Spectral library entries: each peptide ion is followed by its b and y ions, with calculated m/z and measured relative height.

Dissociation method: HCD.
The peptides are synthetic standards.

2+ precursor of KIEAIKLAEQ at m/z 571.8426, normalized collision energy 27
147.076 51 y1
242.186 25 b2
276.119 12 y2
347.156 8 y3
371.229 14 b3
442.266 25 b4
460.240 8 y4
498.808 14 b9++
555.350 43 b5
588.335 35 y5
683.445 11 b6
701.419 16 y6
772.456 31 y7
796.529 12 b7
867.566 21 b8
901.499 100 y8
996.609 29 b9
1014.583 47 y9

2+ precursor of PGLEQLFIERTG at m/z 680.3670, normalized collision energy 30
155.081 63 b2
268.166 50 b3
333.188 23 y3
397.208 60 b4
462.231 37 y4
525.267 30 b5
575.315 43 y5
592.327 17 b10++
638.351 20 b6
642.851 7 b11++
722.383 100 y6
785.419 10 b7
835.467 57 y7
898.503 7 b8
963.526 57 y8
1092.568 43 y9
1205.652 13 y10
1262.674 33 y11

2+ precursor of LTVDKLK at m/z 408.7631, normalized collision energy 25
147.113 9 y1
215.139 66 b2
260.197 7 y2
301.697 10 y5++
352.221 32 y6++
388.292 16 y3
429.234 3 b4
503.319 27 y4
557.329 6 b5
602.387 100 y5
670.413 3 b6
703.435 67 y6

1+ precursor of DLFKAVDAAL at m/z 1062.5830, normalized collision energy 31
229.118 44 b2
376.187 30 b3
504.282 21 b4
575.319 100 b5
674.387 53 b6
687.404 18 y7
789.414 30 b7
834.472 7 y8
860.451 19 b8
931.488 18 b9

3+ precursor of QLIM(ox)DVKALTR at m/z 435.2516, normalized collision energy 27
175.119 6 y1
242.150 4 b2
276.167 8 y2
294.695 23 y5++
344.229 75 y6++
389.251 17 y3
401.743 20 y7++
460.288 70 y4
475.260 100 y8++
531.802 85 y9++
588.383 24 y5
617.296 1 b5
687.451 4 y6
802.478 7 y7

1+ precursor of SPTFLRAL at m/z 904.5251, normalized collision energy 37
185.092 65 b2
203.139 11 y2
286.140 100 b3
359.240 35 y3
433.208 85 b4
472.324 27 y4
546.292 35 b5
619.393 21 y5
702.393 77 b6
773.430 17 b7
817.493 16 y7

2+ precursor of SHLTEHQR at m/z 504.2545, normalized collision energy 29
175.119 10 y1
225.098 100 b2
303.178 5 y2
338.182 30 b3
392.209 5 y6++
439.230 3 b4
440.236 14 y3
460.738 27 y7++
568.273 3 b5
569.279 13 y4
670.327 67 y5
705.331 3 b6
783.411 90 y6

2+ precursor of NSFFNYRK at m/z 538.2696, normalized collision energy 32
147.113 9 y1
202.082 29 b2
290.664 1 y4++
303.214 5 y2
349.151 21 b3
364.198 12 y5++
437.732 29 y6++
465.217 1 b7++
466.277 11 y3
481.248 32 y7++
580.320 48 y4
727.389 100 y5
874.457 57 y6
929.426 2 b7
961.489 14 y7